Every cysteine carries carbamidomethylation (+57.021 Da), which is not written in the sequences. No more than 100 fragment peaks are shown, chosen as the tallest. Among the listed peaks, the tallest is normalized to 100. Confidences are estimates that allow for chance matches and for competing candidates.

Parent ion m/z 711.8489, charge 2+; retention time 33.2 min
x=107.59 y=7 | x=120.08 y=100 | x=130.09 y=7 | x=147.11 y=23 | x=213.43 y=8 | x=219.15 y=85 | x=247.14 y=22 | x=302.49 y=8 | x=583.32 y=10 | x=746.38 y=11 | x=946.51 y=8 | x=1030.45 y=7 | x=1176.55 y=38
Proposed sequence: FVDDTVYHEAVK
Probability correct: 90%
Modified residues: none
Calculated monoisotopic mass: 1421.6827 Da
Intensity explained: 89%
Bonds covered: 4 of 11
Neutral mass: 1421.683 Da
Stretches of unproven order: F1-V2, D3-V6, H8-V11
Peak annotations: 120.08: immonium F, 130.09: y1-17, 147.11: y1, 219.15: a2, 247.14: b2, 583.32: y5, 746.38: y6, 1176.55: y10

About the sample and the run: Organism of origin: Microbacterium sp. The protease used was trypsin. Instrument of acquisition: Q Exactive HF.